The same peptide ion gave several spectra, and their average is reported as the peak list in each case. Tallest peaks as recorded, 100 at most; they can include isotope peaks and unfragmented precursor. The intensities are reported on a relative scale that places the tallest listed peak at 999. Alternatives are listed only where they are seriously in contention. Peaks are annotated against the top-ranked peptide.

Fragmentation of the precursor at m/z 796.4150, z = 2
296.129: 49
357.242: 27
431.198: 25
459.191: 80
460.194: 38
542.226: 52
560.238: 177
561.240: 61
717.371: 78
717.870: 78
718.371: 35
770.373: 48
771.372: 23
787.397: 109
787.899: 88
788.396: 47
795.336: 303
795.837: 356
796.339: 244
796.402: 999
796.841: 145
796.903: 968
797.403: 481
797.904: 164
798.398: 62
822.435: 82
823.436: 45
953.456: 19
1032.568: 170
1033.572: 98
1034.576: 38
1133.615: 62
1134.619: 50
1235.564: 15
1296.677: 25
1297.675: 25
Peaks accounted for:
* 357.242 = y3
* 822.435 = y8
* 1032.568 = y10
* 1133.615 = y11
* 1296.677 = y12
* 717.371 = y13^2+
* 296.129 = b3
* 459.191 = b4
* 560.238 = b5
* 770.373 = b7
* 1235.564 = b12
* 542.226 = b5-18
* 431.198 = a4
* 787.397 = precursor-18^2+
* 796.402 = precursor^2+
* 460.194 = b4 M+1
* 561.240 = b5 M+1
* 717.870 = y13^2+ M+1
* 718.371 = y13^2+ M+2
* 771.372 = b7 M+1
* 787.899 = precursor-18^2+ M+1
* 788.396 = precursor-18^2+ M+2
* 796.903 = precursor^2+ M+1
* 797.403 = precursor^2+ M+2
* 797.904 = precursor^2+ M+3
* 823.436 = y8 M+1
* 1033.572 = y10 M+1
* 1034.576 = y10 M+2
* 1134.619 = y11 M+1
* 1297.675 = y12 M+1
Match: TGHYTPLPSGHSPLK
Chance of being right: 90%
Close rivals: none
Bonds covered: 6 of 14

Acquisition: Source species: Zea mays. Dissociation method: CID.